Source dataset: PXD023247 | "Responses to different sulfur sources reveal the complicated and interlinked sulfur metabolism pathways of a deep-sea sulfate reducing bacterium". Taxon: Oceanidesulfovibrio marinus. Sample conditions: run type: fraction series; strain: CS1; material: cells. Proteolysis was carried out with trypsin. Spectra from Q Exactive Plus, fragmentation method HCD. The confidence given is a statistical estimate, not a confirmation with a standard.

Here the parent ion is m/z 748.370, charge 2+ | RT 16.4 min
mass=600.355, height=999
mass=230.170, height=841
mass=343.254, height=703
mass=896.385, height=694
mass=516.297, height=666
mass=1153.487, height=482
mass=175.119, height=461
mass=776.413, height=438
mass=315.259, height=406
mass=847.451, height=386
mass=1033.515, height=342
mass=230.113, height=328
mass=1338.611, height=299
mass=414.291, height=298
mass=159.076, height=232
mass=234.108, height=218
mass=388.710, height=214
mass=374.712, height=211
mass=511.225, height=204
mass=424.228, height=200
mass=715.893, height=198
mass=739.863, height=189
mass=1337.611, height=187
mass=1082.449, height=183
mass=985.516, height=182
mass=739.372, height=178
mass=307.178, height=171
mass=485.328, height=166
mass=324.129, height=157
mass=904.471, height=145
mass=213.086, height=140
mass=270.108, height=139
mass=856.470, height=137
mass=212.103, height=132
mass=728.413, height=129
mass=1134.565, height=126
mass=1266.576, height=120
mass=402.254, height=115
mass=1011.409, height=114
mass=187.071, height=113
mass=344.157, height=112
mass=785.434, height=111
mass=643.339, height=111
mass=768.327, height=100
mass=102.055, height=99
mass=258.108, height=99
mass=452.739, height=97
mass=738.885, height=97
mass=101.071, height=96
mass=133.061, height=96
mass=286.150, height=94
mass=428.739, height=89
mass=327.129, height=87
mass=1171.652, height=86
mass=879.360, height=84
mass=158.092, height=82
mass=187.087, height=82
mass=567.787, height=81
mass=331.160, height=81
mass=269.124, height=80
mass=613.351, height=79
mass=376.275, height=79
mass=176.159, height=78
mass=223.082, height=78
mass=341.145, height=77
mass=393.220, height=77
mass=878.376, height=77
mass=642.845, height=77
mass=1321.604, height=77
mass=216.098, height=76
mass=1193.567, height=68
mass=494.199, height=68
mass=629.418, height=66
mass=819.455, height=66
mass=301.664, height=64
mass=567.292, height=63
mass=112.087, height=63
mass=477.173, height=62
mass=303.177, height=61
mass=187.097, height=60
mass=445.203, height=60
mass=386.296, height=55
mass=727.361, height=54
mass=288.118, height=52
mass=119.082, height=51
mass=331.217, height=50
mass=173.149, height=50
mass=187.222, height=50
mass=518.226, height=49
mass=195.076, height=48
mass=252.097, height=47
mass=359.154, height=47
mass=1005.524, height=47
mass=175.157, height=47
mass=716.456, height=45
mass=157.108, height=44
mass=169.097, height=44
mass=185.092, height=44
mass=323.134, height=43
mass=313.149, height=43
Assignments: {"immonium Q": 101.071, "immonium E": 102.055, "y2": 133.061, "y3-H2O": 216.098, "intact tag": 230.170, "y3": 234.108, "internal AGE": 258.108, "internal GET-H2O": 270.108, "internal GET": 288.118, "internal TQT-H2O": 313.149, "internal TQT": 331.160, "b1": 331.217, "internal ETQ-H2O": 341.145, "y4-H2O": 344.157, "internal ETQ": 359.154, "b2": 402.254, "y5-H2O": 445.203, "b3": 516.297, "internal PYAGE": 518.226, "b4": 613.351, "b5": 776.413, "a6": 819.455, "b6": 847.451, "b7": 904.471, "a8": 1005.524, "b8": 1033.515, "b9": 1134.565}
Peptide call: (tmt)-TANPYAGETQTGG, 0.99
Modifications: a TMT 6/10/11-plex tag on the N-terminus
Theoretical neutral mass: 1494.7153 Da
Share of listed intensity explained: 29%
Bonds covered: 11 of 12
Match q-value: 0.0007
Species: Oceanidesulfovibrio marinus
Residues the ladder does not order: none